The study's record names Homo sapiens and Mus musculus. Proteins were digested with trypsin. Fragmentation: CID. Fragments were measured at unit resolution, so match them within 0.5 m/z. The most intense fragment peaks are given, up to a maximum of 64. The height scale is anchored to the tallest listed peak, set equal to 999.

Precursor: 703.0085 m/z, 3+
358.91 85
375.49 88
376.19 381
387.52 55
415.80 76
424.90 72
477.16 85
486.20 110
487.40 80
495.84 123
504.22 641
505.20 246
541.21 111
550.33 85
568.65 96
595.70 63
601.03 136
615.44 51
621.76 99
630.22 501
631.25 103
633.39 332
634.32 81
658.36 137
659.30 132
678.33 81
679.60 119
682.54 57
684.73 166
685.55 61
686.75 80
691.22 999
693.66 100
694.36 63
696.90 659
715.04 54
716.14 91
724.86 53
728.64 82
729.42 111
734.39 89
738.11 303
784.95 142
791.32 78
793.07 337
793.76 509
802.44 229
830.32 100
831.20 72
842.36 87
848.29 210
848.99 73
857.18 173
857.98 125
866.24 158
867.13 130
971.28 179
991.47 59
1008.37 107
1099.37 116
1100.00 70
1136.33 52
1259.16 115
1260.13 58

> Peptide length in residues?
16 residues in total.

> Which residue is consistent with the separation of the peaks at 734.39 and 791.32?
The residue matching the gap of 56.93 is glycine (G), residue mass 57.02.

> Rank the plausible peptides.
[TMT6plex]-AEGNGPSEQC[Carbamidomethyl]GGTEQK[TMT6plex] (secure)

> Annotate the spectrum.
y_1 = 376.19, y_6²⁺ = 424.90, b_8-H2O²⁺ = 477.16, b_8²⁺ or y_2-H2O = 486.20, y_2 = 504.22, y_2 13C = 505.20, b_9-H2O²⁺ = 541.21, b_9²⁺ = 550.33, y_8²⁺ = 568.65, b_4 = 601.03, b_10²⁺ = 630.22, y_3 or y_9²⁺ = 633.39, b_5 = 658.36, b_12-H2O²⁺ = 678.33, prec-H2O³⁺ = 696.90, y_4 = 734.39, b_13²⁺ = 738.11, y_5 = 791.32, y_6-H2O or y_14-H2O²⁺ = 830.32, b_7 = 842.36, y_6 = 848.29, b_15²⁺ = 866.24, b_8 = 971.28, y_7-NH3 = 991.47, y_7 = 1008.37, b_9 = 1099.37, y_8 = 1136.33

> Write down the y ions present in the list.
y1, y2, y4, y5, y6, y7 and y8.

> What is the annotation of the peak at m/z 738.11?
Peak at m/z 738.11, assigned b_13²⁺: the first 13 residues (AEGNGPSEQCGGT), charge 2+.

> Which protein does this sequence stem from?
NHS-like protein 1 (Nhsl1, Q8CAF4, Mus musculus), residues 1571 to 1586.

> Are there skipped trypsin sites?
Missed sites: 0.